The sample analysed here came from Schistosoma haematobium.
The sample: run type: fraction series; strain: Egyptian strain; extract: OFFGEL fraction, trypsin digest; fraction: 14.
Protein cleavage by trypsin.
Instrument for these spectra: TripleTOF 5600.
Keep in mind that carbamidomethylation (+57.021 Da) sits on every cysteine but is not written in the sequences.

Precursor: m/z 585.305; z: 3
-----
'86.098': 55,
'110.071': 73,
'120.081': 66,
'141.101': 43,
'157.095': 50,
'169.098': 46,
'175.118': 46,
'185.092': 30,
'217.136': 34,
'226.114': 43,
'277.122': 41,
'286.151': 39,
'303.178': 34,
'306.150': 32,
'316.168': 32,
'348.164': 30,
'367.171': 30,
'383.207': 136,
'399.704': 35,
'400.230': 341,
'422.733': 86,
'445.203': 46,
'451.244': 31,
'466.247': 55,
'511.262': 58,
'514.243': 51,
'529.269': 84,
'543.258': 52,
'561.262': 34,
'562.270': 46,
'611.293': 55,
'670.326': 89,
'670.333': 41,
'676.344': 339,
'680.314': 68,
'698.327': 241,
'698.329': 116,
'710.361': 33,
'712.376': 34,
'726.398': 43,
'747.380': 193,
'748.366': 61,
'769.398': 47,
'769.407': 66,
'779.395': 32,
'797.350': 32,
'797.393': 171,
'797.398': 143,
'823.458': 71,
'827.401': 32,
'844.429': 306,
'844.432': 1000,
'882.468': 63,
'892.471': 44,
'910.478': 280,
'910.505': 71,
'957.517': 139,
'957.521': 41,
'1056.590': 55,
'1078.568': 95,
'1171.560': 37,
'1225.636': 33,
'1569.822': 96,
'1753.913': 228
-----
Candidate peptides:
1. SPFTQHVLPAFEPQR - confident
Mods: none
Molecular formula: C81H120N22O22
Intensity explained: 78%
Measured neutral mass: 1752.893 Da
Stretches of unproven order: S1-P2, F3-Q5
Fragment assignments:
ion	m/z
y7	844.432
y3	400.230
y5	676.344
b8	910.478
b6	698.327
prec	1753.913
y6	747.380
b7	797.393
y8	957.517
y3-17	383.207
y13	1569.822
b10	1078.568
int PAFEPQ	670.326
y4	529.269
immonium H	110.071
b6-18	680.314
immonium F	120.081
y4-18	511.262
int PFTQH	611.293
y9	1056.590
immonium L/I	86.098
int TQHV	466.247
b5-18	543.258
int FTQH	514.243
a2	157.095
a7	769.398
int PA	169.098
y1	175.118
int PAFE	445.203
b8-18	892.471
int PA-28	141.101
int PQ	226.114
int FE	277.122
a6	670.333
y2-17	286.151
y2	303.178
b5	561.262
b11	1225.636
int PFTQHV	710.361
y7-17	827.401
int PAF	316.168
b7-18	779.395
int TQH	367.171
b2	185.092